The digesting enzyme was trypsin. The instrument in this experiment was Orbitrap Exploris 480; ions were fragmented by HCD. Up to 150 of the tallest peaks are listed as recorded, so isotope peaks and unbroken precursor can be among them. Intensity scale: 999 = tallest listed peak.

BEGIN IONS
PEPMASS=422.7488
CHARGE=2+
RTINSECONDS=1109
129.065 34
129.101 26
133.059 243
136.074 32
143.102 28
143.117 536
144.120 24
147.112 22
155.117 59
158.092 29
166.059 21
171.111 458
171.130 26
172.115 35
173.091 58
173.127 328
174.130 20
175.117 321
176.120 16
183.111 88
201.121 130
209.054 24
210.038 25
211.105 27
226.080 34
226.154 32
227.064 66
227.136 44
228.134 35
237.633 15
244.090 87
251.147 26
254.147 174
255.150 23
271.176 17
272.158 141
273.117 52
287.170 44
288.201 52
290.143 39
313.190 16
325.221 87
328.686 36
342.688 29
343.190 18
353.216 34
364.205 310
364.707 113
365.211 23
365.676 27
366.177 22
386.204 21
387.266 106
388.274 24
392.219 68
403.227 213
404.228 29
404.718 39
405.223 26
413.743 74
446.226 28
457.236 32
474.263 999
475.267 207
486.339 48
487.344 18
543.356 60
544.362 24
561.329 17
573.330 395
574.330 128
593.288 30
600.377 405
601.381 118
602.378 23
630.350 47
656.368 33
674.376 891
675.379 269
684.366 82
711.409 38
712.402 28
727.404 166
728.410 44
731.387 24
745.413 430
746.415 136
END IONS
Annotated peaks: y1 +R at 175.117 | y2 +D at 290.143 | y3 +I at 403.227 | y4 +A at 474.263 | y4 2+ at 237.633 | y5 +V at 573.330 | y5 2+ at 287.170 | y6 +T at 674.376 | y7 +A at 745.413 | b2 +VA at 171.111 | b3 +T at 272.158 | y1-NH3 at 158.092 | y2-NH3 at 273.117 | y3-NH3 at 386.204 | y4-NH3 at 457.236 | y6-H2O at 656.368 | y6-H2O 2+ at 328.686 | y7-H2O at 727.404 | y7-H2O 2+ at 364.205 | b3-H2O at 254.147 | b4-H2O at 353.216 | a2 at 143.117 | precursor-H2O 2+ at 413.743 | internal AT at 173.091 | internal TV-CO at 173.127 | internal TV-H2O at 183.111 | internal TV at 201.121 | a2 M+1 at 144.120 | b2 M+1 at 172.115 | internal TV-CO M+1 at 174.130 | y1 M+1 at 176.120 | b3-H2O M+1 at 255.150 | y7-H2O 2+ M+1 at 364.707 | y7-H2O 2+ M+2 at 365.211 | y3 M+1 at 404.228 | y4 M+1 at 475.267 | y5 M+1 at 574.330 | y6 M+1 at 675.379 | y7-H2O M+1 at 728.410 | y7 M+1 at 746.415
Ranked matches:
1. VATVAIDR: 0.99
Modified residues: none
Mass error: +1.9 ppm
Measured neutral mass: 843.483 Da
Order taken from the database: none